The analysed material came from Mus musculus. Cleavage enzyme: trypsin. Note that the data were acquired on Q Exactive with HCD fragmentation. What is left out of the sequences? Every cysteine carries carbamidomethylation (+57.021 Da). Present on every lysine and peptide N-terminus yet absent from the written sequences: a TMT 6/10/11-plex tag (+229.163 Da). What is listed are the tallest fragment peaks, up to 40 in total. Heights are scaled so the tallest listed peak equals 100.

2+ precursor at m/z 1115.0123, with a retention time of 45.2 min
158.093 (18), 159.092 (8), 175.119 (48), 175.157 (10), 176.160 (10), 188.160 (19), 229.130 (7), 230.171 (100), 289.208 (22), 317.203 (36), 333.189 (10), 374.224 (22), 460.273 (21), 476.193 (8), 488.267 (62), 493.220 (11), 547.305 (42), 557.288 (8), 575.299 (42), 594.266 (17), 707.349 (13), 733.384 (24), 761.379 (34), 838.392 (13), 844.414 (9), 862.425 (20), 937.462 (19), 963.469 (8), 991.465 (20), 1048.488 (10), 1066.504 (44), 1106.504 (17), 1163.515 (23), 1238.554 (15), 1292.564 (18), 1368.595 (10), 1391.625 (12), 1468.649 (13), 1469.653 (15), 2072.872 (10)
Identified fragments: 175.119 (y1), 333.189 (y3), 493.220 (y4), 594.266 (y5), 707.349 (y6), 838.392 (y7), 937.462 (y8), 1066.504 (y9), 1238.554 (y11), 1468.649 (y13), 317.203 (b1), 374.224 (b2), 488.267 (b3), 575.299 (b4), 761.379 (b5), 862.425 (b6), 991.465 (b7), 1048.488 (b8), 1163.515 (b9), 1292.564 (b10), 1391.625 (b11), 158.093 (y1-NH3), 229.130 (y2-NH3), 476.193 (y4-NH3), 557.288 (b4-H2O), 844.414 (b6-H2O), 289.208 (a1), 460.273 (a3), 547.305 (a4), 733.384 (a5), 963.469 (a7), 1106.504 (precursor-NH3²⁺), 159.092 (imm W), 230.171 (cleaved tag), 1469.653 (y13 iso1)
Top candidate: SGNSWTEGDEVMLTCSAR
Est. probability: 99%
Other contenders: none close
Chemical formula: C88[13C]4H146N25[15N]O34S2
Theoretical neutral mass: 2228.0041 Da
Precursor mass error: +2.7 ppm
Explained intensity: 93%
Bonds covered: 16 of 17
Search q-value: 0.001
Observed mass: 2228.010 Da